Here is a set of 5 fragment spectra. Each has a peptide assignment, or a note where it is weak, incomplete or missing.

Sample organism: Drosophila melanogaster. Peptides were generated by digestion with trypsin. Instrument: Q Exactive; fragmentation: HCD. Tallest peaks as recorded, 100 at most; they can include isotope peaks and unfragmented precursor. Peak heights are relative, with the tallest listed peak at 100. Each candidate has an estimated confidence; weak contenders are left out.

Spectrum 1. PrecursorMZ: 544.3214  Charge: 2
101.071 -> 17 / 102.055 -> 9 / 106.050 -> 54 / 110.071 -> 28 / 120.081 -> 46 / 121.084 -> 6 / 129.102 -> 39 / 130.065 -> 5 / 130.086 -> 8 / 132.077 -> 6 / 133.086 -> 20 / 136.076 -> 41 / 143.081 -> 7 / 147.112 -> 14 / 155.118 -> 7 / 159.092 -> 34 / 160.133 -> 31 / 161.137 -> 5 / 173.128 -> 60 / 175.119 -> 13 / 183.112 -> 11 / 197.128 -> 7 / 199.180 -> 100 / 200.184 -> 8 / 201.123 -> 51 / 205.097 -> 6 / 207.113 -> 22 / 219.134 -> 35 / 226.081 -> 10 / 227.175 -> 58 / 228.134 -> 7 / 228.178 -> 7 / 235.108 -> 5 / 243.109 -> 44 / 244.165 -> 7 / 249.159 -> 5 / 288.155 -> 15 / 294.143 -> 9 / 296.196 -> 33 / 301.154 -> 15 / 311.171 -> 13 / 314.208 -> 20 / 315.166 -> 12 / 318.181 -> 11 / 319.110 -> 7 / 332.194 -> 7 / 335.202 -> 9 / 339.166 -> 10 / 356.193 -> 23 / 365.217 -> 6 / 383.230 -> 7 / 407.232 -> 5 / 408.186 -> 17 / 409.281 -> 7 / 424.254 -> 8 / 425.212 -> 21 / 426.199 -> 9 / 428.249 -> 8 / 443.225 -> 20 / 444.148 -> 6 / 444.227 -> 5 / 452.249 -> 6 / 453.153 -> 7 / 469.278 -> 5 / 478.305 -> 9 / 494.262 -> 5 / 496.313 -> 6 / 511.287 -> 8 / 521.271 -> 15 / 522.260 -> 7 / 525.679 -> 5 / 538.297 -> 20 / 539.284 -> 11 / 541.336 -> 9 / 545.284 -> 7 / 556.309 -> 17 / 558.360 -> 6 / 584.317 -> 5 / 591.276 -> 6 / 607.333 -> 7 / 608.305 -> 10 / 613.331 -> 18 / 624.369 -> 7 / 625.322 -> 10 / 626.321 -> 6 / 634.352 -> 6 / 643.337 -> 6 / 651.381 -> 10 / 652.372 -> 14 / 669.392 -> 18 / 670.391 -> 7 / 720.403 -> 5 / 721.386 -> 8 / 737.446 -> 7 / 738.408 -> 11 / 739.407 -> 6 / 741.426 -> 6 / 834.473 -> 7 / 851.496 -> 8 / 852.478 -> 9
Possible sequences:
1. LLSLNQLSLS (0.95)
Calculated monoisotopic mass: 1086.6285 Da | Protein: Ubiquilin-like protein (Ubqn, Q9VWD9) | Order not shown by the fragments: L4-N5, L7-S8
Assigned peaks: 106.05 y(1), 219.13 y(2), 227.18 b(2), 314.21 b(3), 541.34 b(5), 669.39 b(6), 201.12 y(2)-H2O, 288.16 y(3)-H2O, 643.34 y(6)-H2O, 296.20 b(3)-H2O, 409.28 b(4)-H2O, 651.38 b(6)-H2O, 652.37 b(6)-NH3, 851.50 b(8)-H2O, 852.48 b(8)-NH3, 199.18 a(2), 315.17 internal SLN, 356.19 internal LNQ, 428.25 internal LSLN, 443.23 internal SLNQ, 469.28 internal LNQL, 101.07 imm(Q), 200.18 a(2) 13C, 228.18 b(2) 13C, 444.23 internal SLNQ 13C, 670.39 b(6) 13C

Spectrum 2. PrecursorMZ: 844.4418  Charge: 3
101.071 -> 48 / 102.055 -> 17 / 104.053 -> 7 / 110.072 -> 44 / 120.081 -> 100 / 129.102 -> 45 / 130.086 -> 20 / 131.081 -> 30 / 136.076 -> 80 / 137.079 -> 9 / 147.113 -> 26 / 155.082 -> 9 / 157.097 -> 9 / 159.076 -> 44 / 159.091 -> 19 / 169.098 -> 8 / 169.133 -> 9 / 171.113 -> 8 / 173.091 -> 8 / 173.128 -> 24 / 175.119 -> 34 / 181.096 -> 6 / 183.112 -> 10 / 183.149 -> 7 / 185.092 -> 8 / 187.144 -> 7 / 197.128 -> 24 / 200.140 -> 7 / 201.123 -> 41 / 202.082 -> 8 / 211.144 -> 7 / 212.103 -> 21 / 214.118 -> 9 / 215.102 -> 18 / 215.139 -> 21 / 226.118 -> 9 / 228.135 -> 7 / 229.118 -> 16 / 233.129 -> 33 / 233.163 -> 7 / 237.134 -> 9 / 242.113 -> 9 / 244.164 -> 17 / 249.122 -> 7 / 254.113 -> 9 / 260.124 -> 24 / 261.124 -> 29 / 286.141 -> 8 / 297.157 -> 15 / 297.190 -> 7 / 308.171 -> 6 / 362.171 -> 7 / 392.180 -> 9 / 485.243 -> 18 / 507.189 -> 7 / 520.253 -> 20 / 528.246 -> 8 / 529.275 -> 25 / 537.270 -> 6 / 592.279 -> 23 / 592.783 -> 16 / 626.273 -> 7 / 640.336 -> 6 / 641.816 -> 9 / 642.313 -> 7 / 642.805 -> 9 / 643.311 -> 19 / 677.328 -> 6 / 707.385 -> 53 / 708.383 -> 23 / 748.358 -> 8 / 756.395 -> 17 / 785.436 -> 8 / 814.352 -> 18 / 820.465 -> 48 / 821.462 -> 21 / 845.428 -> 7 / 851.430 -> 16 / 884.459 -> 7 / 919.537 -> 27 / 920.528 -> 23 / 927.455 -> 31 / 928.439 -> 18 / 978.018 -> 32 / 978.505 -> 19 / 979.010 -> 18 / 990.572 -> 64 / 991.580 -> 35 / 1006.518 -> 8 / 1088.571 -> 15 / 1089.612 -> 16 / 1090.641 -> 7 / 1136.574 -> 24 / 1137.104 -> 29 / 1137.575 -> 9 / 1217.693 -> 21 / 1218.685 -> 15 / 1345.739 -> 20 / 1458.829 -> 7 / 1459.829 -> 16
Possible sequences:
1. SATPYMDLGHLQQVAVISNLFAR (0.90)
Calculated monoisotopic mass: 2530.3002 Da | Protein: Nuclear pore complex protein Nup205 (Nup205, Q8IQV9) | Order not shown by the fragments: S1-A2, P4-H10, Q13-V14, S18-A22
Assigned peaks: 175.12 y(1), 707.39 y(6), 820.47 y(7), 919.54 y(8), 990.57 y(9), 1217.69 y(11), 1345.74 y(12), 1458.83 y(13), 159.08 b(2), 260.12 b(3), 242.11 b(3)-H2O, 131.08 a(2), 286.14 internal DLG, 308.17 internal LGH, 362.17 internal TPY, 507.19 internal PYMD, 101.07 imm(Q), 104.05 imm(M), 110.07 imm(H), 120.08 imm(F), 136.08 imm(Y), 137.08 imm(Y) 13C, 708.38 y(6) 13C, 821.46 y(7) 13C, 991.58 y(9) 13C

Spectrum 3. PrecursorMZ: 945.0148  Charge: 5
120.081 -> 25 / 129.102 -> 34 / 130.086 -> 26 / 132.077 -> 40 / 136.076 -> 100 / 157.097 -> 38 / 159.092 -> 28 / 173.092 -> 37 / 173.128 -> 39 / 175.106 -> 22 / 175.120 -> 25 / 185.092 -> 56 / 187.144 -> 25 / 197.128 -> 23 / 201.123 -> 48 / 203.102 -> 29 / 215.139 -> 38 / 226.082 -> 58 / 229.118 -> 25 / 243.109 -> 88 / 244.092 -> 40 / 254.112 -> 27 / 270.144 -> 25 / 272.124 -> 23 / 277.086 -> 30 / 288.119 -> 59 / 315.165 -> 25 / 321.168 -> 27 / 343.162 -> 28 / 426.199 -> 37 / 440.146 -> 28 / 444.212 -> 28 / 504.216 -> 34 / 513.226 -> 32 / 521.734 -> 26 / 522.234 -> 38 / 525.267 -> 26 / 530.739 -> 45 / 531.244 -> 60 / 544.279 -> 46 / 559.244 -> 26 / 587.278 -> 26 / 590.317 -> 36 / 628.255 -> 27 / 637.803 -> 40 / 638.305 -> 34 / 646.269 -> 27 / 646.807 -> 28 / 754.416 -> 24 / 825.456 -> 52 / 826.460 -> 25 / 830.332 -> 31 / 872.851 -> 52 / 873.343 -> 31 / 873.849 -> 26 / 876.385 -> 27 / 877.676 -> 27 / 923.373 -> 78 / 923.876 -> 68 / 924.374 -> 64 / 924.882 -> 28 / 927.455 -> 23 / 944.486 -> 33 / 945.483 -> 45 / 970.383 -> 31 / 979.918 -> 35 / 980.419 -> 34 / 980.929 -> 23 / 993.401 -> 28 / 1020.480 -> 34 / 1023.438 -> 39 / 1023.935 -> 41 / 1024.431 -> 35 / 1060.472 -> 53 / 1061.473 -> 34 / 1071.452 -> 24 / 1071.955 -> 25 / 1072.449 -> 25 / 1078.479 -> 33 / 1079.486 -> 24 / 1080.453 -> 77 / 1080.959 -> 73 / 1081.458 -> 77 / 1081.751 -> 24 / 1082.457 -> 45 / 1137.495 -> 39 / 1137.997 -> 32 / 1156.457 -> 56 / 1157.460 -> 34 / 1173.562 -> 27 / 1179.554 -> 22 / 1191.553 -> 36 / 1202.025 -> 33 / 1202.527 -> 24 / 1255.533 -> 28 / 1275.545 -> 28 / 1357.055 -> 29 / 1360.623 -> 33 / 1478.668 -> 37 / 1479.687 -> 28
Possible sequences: no confident match

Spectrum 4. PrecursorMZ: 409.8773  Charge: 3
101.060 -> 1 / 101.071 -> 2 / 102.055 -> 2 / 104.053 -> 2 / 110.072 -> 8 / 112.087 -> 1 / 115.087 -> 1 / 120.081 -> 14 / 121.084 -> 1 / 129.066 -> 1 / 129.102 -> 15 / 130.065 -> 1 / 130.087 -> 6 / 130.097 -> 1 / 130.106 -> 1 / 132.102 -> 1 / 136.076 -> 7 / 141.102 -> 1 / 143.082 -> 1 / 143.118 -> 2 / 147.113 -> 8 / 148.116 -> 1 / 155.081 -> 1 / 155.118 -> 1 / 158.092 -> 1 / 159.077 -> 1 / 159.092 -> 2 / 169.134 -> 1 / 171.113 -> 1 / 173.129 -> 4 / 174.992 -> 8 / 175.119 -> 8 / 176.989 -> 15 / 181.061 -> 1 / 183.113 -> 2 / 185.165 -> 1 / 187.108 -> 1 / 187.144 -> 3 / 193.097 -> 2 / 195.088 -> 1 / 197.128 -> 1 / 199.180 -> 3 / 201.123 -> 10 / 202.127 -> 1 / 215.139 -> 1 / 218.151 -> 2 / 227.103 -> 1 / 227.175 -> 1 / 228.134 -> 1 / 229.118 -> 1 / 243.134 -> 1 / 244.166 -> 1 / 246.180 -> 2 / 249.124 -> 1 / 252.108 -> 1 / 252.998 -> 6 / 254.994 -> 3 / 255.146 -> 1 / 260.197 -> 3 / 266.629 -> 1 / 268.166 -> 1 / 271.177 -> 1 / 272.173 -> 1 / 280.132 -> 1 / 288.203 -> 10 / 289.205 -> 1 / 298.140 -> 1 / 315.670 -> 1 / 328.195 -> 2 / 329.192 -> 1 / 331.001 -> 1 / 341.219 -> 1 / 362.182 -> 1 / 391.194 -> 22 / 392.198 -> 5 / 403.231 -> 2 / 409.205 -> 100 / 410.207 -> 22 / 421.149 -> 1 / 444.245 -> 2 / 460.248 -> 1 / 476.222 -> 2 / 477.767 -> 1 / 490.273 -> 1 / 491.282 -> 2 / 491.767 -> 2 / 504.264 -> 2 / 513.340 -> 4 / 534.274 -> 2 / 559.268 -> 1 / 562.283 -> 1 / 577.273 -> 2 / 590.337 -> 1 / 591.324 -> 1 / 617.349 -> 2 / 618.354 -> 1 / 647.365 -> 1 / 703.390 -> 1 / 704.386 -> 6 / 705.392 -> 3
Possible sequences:
1. ELHNTVMDLR (0.85)
Calculated monoisotopic mass: 1226.6078 Da | Protein: Protein claret segregational (ncd, P20480) | Order not shown by the fragments: E1-L2, H3-V6
Assigned peaks: 175.12 y(1), 288.20 y(2), 403.23 y(3), 534.27 y(4), 243.13 b(2), 158.09 y(1)-NH3, 271.18 y(2)-NH3, 362.18 b(3)-H2O, 476.22 b(4)-H2O, 577.27 b(5)-H2O, 102.06 a(1), 215.14 a(2), 104.05 imm(M), 110.07 imm(H), 112.09 imm(R-NH3), 289.21 y(2) 13C

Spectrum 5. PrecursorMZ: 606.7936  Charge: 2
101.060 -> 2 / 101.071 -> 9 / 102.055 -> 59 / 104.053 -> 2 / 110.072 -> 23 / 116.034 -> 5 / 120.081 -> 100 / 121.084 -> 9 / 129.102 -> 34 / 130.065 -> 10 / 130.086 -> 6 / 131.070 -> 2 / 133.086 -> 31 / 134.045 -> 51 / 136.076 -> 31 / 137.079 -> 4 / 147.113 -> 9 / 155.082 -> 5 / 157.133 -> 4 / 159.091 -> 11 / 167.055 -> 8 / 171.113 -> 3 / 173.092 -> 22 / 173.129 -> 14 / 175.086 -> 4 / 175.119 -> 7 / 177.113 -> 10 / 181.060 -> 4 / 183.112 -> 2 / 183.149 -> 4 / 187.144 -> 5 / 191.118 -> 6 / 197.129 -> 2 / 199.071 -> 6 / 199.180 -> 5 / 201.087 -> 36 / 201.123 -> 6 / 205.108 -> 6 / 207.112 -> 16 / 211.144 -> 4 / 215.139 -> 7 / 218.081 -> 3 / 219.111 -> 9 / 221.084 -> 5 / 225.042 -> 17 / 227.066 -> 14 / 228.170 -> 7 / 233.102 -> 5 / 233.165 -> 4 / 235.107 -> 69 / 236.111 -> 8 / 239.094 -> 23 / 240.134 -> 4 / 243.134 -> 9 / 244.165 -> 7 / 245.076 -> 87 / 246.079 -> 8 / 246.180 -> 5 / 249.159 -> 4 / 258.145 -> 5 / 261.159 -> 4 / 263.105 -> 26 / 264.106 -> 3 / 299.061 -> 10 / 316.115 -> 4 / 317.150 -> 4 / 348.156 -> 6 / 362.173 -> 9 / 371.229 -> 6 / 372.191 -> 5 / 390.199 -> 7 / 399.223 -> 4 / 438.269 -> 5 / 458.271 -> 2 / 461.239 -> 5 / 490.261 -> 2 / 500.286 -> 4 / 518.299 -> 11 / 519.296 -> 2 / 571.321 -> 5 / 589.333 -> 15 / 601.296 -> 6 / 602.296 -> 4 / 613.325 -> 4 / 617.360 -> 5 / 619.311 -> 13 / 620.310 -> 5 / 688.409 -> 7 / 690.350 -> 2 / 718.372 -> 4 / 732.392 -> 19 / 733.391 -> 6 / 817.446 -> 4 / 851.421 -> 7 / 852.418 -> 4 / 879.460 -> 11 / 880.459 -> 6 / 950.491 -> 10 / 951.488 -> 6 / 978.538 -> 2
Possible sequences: no confident match